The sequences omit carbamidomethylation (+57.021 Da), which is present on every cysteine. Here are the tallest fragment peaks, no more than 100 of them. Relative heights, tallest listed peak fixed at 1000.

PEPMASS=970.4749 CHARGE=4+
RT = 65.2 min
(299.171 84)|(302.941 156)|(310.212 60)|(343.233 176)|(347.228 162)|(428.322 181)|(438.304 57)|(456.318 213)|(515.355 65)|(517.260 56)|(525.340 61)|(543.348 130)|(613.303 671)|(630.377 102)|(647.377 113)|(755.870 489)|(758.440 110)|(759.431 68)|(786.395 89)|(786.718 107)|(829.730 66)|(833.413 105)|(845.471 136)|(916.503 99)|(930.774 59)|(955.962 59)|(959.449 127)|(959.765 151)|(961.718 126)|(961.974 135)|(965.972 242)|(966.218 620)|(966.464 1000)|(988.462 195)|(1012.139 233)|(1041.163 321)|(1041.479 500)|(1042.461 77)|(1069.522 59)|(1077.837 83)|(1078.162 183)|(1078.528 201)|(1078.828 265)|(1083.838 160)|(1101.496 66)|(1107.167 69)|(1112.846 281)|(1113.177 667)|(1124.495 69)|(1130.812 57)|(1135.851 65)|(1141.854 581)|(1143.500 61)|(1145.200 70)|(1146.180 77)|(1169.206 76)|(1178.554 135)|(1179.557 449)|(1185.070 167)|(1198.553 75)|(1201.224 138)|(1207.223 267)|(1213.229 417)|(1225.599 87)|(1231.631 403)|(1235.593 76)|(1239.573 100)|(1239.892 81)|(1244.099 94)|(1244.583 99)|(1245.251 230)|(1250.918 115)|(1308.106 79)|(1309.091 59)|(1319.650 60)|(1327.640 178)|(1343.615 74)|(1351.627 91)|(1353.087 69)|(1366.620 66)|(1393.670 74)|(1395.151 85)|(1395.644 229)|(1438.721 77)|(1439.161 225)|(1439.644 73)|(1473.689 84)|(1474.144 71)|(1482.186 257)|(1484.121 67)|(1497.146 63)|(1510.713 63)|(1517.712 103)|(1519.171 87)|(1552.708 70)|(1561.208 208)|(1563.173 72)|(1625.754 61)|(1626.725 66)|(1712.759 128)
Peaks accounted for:
347.23	y3 +SLK
647.38	y6 +SNV
1078.53	y9 +CRD
1225.60	y10 +F
613.30	y10²⁺
1510.71	y13 +GLD
755.87	y13²⁺
1625.75	y14 +D
786.40	y20³⁺
1308.11	y22²⁺ +EE
1351.63	y23²⁺ +S
1395.15	y24²⁺ +S
959.45	y25³⁺ +S
1482.19	y26²⁺ +S
988.46	y26³⁺
1517.71	y27²⁺ +A
1012.14	y27³⁺
1561.21	y28²⁺ +S
1041.16	y28³⁺
1083.84	y29³⁺ +Q
1112.85	y30³⁺ +S
1141.85	y31³⁺ +S
1179.56	y32³⁺ +L
1213.23	y33³⁺ +T
1250.92	y34³⁺ +I
343.23	b3 +KIT
456.32	b4 +L
543.35	b5 +S
630.38	b6 +S
758.44	b7 +Q
845.47	b8 +S
916.50	b9 +A
1393.67	b14
1185.07	b22²⁺
1327.64	b25²⁺ +GLD
1078.16	b29³⁺
1107.17	b30³⁺ +S
1145.20	b31³⁺ +N
1207.22	b33³⁺ +VS
1473.69	y26-NH3²⁺
1552.71	y28-NH3²⁺
438.30	b4-H2O
525.34	b5-H2O
428.32	a4
515.36	a5
965.97	prec-H2O⁴⁺
966.22	prec-NH3⁴⁺
966.46	prec-NH3⁴⁺ M+1
1113.18	y30³⁺ M+1
1395.64	y24²⁺ M+1
Leading candidate: KITLSSQSASSSSEEGYLERIDGLDFCRDSNVSLK (almost certain, 99%)
Molecular formula: C162H264N46O62S; Monoisotopic mass: 3877.8640 Da; Error: +1.7 ppm; Matched intensity: 67%; Protein match: Histone acetyltransferase KAT6A (KAT6A, Q92794); Measured neutral mass: 3877.870 Da

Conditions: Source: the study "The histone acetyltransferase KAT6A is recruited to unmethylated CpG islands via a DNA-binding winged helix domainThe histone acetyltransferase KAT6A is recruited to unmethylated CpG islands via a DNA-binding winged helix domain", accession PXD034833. In terms of species, the sample is from Homo sapiens. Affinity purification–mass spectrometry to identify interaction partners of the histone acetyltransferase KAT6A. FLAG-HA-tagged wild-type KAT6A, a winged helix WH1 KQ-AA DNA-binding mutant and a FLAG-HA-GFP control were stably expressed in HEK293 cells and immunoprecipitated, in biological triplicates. Peptides were produced with trypsin as the protease. The fragmentation method was HCD, and the measurements were made on Q Exactive HF.